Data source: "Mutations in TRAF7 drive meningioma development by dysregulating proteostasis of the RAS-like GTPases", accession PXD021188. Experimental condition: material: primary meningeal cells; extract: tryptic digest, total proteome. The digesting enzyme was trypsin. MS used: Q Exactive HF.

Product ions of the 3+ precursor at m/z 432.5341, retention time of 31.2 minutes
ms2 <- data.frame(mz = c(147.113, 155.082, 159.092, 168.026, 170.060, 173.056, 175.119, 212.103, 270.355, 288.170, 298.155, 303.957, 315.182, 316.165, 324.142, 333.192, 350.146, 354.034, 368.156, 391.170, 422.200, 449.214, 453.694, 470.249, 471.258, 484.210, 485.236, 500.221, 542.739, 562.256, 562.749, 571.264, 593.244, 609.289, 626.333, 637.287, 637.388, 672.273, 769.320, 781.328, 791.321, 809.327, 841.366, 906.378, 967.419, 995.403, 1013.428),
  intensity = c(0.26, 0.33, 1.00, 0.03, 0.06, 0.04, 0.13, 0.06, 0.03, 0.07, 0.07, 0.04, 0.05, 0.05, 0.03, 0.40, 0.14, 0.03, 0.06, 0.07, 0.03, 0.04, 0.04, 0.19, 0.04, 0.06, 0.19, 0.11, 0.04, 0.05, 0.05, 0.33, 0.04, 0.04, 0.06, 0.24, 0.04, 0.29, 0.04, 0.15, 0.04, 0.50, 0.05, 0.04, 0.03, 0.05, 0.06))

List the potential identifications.
  GPGDGGNRDHWK	0.99

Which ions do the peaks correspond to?
147.113: y1
155.082: b2
159.092: imm. W
173.056: internal GD
212.103: b3
315.182: y2-H2O
316.165: y2-NH3
333.192: y2
470.249: y3
485.236: y8^2
562.256: y10-H2O^2
562.749: y10-NH3^2
571.264: y10^2

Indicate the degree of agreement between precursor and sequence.
Calculated m/z 432.5340 implies an error of +0.1 ppm.